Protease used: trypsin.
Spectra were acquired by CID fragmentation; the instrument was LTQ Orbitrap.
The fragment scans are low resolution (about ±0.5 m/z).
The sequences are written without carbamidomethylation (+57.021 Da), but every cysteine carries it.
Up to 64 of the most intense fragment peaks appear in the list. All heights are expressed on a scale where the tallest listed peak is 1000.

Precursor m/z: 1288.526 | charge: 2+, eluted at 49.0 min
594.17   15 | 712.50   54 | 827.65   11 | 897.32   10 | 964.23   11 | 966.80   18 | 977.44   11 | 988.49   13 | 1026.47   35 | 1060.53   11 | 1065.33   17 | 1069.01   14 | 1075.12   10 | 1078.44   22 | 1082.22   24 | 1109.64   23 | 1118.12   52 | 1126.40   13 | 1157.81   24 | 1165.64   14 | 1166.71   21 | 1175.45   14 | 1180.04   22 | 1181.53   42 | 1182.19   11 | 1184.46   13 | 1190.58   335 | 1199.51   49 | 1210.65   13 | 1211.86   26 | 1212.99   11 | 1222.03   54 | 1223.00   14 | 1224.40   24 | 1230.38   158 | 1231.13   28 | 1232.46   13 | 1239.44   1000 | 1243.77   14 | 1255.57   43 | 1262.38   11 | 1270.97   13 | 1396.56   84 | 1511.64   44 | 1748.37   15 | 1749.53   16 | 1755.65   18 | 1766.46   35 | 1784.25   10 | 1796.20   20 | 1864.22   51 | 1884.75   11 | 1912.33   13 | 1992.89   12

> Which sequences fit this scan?
AGNS(+79.97)DS(+79.97)EEDDANERVDLILEPK (99%)

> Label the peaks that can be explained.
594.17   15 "?" | 712.50   54 "y6" | 827.65   11 "?" | 897.32   10 "?" | 964.23   11 "?" | 966.80   18 "?" | 977.44   11 "?" | 988.49   13 "?" | 1026.47   35 "y17²⁺" | 1060.53   11 "?" | 1065.33   17 "?" | 1069.01   14 "?" | 1075.12   10 "?" | 1078.44   22 "?" | 1082.22   24 "b10-H3PO4" | 1109.64   23 "?" | 1118.12   52 "?" | 1126.40   13 "?" | 1157.81   24 "?" | 1165.64   14 "?" | 1166.71   21 "?" | 1175.45   14 "?" | 1180.04   22 "b10" | 1181.53   42 "?" | 1182.19   11 "?" | 1184.46   13 "?" | 1190.58   335 "?" | 1199.51   49 "?" | 1210.65   13 "?" | 1211.86   26 "?" | 1212.99   11 "?" | 1222.03   54 "?" | 1223.00   14 "?" | 1224.40   24 "y20²⁺" | 1230.38   158 "?" | 1231.13   28 "?" | 1232.46   13 "?" | 1239.44   1000 "p-H3PO4²⁺" | 1243.77   14 "?" | 1255.57   43 "?" | 1262.38   11 "?" | 1270.97   13 "?" | 1396.56   84 "y12" | 1511.64   44 "y13" | 1748.37   15 "?" | 1749.53   16 "?" | 1755.65   18 "?" | 1766.46   35 "b16-H3PO4" | 1784.25   10 "?" | 1796.20   20 "?" | 1864.22   51 "b16" | 1884.75   11 "?" | 1912.33   13 "?" | 1992.89   12 "?"

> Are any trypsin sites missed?
After R14; 1 in total.

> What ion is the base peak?
For m/z 1239.44, the assignment is p-H3PO4²⁺: the whole peptide after loss of phosphoric acid.